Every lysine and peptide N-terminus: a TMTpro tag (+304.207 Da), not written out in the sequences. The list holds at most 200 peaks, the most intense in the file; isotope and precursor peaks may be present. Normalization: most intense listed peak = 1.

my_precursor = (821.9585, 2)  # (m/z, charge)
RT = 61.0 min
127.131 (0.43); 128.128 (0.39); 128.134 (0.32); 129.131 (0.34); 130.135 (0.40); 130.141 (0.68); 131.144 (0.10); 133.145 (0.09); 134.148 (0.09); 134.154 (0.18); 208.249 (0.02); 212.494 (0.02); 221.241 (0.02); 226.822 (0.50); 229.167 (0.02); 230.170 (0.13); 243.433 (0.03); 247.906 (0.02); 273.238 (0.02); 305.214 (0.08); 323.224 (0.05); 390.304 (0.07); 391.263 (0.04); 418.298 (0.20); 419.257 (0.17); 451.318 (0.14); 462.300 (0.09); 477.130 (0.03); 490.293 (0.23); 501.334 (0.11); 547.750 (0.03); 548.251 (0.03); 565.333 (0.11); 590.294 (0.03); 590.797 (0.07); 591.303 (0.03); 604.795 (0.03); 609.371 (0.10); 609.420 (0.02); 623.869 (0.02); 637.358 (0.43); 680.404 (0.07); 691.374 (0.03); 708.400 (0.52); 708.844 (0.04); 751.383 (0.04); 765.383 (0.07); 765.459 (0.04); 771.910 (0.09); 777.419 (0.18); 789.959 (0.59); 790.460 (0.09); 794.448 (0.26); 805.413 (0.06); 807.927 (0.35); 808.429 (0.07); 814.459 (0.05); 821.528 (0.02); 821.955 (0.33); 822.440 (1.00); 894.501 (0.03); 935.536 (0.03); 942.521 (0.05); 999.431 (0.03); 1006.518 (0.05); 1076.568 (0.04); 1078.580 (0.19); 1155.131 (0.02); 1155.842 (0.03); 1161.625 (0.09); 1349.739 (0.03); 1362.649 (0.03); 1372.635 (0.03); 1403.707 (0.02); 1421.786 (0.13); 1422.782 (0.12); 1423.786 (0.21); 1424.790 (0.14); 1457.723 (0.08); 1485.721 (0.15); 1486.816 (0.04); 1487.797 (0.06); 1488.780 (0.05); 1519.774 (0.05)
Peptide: LM(ox)PSEQWK [0.90]
Theoretical neutral mass: 1641.9046 Da | Share of listed intensity explained: 46% | Bond coverage: 6 of 7 | Neutral mass: 1641.902 Da
Matched peaks: 127.131 = reporter ion, 128.128 = reporter ion, 128.134 = reporter ion, 129.131 = reporter ion, 130.135 = reporter ion, 130.141 = reporter ion, 131.144 = reporter ion, 133.145 = reporter ion, 134.148 = reporter ion, 134.154 = reporter ion, 305.214 = whole tag, 390.304 = a(1), 418.298 = b(1), 451.318 = y(1), 501.334 = b(2)-CH4SO, 565.333 = b(2), 604.795 = y(7)-NH3++, 765.459 = y(3), 789.959 = precursor-CH4SO++, 790.460 = precursor-CH4SO++ isotope, 814.459 = b(5)-CH4SO, 821.955 = precursor++, 894.501 = y(4), 942.521 = b(6)-CH4SO, 1006.518 = b(6), 1078.580 = y(6), 1161.625 = y(7)-CH4SO

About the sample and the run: Cleavage enzyme: trypsin. Note that the instrument was Orbitrap Fusion Lumos.